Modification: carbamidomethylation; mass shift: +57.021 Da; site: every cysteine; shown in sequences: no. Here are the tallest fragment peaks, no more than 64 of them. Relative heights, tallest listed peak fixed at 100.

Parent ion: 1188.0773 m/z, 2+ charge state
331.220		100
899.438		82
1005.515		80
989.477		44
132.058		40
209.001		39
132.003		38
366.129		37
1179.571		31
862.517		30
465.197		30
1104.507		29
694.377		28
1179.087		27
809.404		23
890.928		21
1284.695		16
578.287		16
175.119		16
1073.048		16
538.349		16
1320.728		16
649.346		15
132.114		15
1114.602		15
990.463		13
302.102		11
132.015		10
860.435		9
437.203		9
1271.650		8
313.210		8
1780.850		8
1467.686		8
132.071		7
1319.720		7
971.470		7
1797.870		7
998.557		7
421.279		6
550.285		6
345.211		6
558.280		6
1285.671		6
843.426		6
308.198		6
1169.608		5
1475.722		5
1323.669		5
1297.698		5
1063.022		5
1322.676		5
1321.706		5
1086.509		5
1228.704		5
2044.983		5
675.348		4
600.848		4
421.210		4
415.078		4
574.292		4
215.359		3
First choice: SYDVLPPLLSADDEGSAAQDRR (confidence 99%)
Modified residues: none; Elemental formula: C100H159N29O38; Theoretical neutral mass: 2374.1401 Da; Bond coverage: 10 of 21; Precursor neutral mass: 2374.140 Da; Order not fixed by the main ion series: S1-Y2, P6-L9, S10-D12, G15-D20
Fragment matches: 175.119: y1, 308.198: int LPP, 313.210: y2-H2O, 331.220: y2, 366.129: b3, 421.279: int LPPL, 437.203: a4, 465.197: b4, 550.285: a5, 578.287: b5, 860.435: y8, 890.928: y17-NH3++, 899.438: y17++, 971.470: y9-H2O, 989.477: y9, 998.557: b9, 1005.515: y19++, 1063.022: y20++, 1104.507: y10, 1179.571: precursor-NH3++, 1271.650: b12, 1780.850: y17-NH3, 1797.870: y17

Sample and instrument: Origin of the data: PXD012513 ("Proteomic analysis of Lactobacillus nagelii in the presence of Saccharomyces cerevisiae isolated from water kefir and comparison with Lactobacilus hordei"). The sample: organism: Liquorilactobacillus hordei; strain: TMW 1.1822; material: whole culture cells; treatment: none (single culture); time: 10 hour; medium: water kefir medium. The digestion used trypsin. For these measurements the instrument was Q Exactive HF and fragmentation was done by HCD.